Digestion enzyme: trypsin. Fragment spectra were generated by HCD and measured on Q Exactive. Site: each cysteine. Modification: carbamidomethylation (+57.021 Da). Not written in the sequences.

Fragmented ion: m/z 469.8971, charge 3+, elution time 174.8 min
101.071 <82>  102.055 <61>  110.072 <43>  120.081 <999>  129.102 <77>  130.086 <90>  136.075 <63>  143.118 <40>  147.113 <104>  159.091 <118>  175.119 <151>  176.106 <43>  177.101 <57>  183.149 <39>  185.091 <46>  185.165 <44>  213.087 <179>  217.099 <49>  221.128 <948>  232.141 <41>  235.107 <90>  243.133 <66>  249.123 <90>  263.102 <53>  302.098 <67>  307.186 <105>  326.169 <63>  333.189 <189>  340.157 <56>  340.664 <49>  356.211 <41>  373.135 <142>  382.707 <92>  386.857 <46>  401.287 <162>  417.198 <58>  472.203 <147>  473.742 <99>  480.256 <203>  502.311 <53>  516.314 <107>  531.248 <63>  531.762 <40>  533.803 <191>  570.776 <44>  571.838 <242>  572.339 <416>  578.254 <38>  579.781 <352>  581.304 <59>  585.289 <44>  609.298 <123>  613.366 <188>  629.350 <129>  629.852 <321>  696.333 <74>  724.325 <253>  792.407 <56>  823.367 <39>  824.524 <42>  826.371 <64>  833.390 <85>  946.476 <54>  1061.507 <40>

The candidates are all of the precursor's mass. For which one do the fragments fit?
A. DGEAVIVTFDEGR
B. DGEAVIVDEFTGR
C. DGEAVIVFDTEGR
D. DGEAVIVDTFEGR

B.

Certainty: secure, 99%
Peak assignments: {"175.119": "y1", "232.141": "y2", "333.189": "y3", "480.256": "y4", "609.298": "y5", "724.325": "y6", "302.098": "b3", "373.135": "b4", "472.203": "b5", "585.289": "b6", "102.055": "E immonium", "120.081": "F immonium"}
Likely interfering peptide: FDYRPLPDLLR, charge 3, m/z 468.93; its peaks: b2 263.102, y3 401.287, y4 516.314, y5 613.366, b6 792.407